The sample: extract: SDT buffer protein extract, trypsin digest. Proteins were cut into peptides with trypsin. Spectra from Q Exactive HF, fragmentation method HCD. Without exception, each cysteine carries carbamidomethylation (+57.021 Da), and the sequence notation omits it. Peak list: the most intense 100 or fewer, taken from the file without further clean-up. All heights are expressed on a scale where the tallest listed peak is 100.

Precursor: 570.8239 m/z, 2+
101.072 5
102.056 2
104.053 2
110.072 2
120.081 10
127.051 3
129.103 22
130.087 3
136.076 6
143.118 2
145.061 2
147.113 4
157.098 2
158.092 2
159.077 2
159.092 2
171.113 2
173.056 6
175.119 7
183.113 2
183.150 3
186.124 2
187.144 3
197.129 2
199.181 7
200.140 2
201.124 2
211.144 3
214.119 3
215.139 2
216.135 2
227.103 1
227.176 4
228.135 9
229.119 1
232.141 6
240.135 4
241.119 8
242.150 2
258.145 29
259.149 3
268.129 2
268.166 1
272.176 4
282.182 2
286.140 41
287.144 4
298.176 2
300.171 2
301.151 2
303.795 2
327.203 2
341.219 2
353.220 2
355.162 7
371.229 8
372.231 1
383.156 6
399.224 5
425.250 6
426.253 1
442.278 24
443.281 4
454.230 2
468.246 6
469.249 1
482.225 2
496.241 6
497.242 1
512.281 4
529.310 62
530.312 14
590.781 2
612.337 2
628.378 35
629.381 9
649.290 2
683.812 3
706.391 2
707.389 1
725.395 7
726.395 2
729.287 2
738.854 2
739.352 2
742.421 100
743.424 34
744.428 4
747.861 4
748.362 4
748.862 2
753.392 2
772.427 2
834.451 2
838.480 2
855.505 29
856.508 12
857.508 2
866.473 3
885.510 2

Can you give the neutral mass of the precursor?
Multiplying (m/z − 1.00728) by 2 gives a neutral mass of 1139.633 Da.

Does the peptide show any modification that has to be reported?
Yes. The peptide carries the following: deamidation on N1.

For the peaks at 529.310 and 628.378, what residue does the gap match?
The distance between the peaks is 99.068, which fits the residue mass of valine (V), 99.068.

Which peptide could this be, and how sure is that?
N(+0.98)GLINVSPIGR
Match probability: 99%

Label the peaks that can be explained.
175.119 (y1); 232.141 (y2); 442.278 (y4); 529.310 (y5); 628.378 (y6); 742.421 (y7); 855.505 (y8); 173.056 (b2); 286.140 (b3); 399.224 (b4); 612.337 (b6); 158.092 (y1-NH3); 425.250 (y4-NH3); 512.281 (y5-NH3); 725.395 (y7-NH3); 838.480 (y8-NH3); 268.129 (b3-H2O); 496.241 (b5-NH3); 145.061 (a2); 258.145 (a3); 371.229 (a4); 143.118 (internal GL-CO); 171.113 (internal GL); 183.150 (internal PI-CO); 186.124 (internal NV-CO); 199.181 (internal LI-CO); 200.140 (internal IN-CO); 211.144 (internal PI); 214.119 (internal NV); 227.176 (internal LI); 228.135 (internal IN); 268.166 (internal PIG); 298.176 (internal SPI); 301.151 (internal NVS); 327.203 (internal INV); 341.219 (internal LIN); 259.149 (a3 13C); 287.144 (b3 13C); 372.231 (a4 13C); 426.253 (y4-NH3 13C); 443.281 (y4 13C); 497.242 (b5-NH3 13C); 530.312 (y5 13C); 629.381 (y6 13C); 726.395 (y7-NH3 13C); 743.424 (y7 13C); 744.428 (y7 13C2); 856.508 (y8 13C); 857.508 (y8 13C2)

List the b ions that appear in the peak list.
b2, b3, b4 and b6.

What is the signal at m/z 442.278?
The peak at m/z 442.278 belongs to y4, i.e. the last 4 residues (PIGR), charge 1+.

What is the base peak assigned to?
At m/z 742.421: y7, corresponding to the last 7 residues (NVSPIGR), charge 1+.

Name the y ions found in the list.
y1, y2, y4, y5, y6, y7 and y8.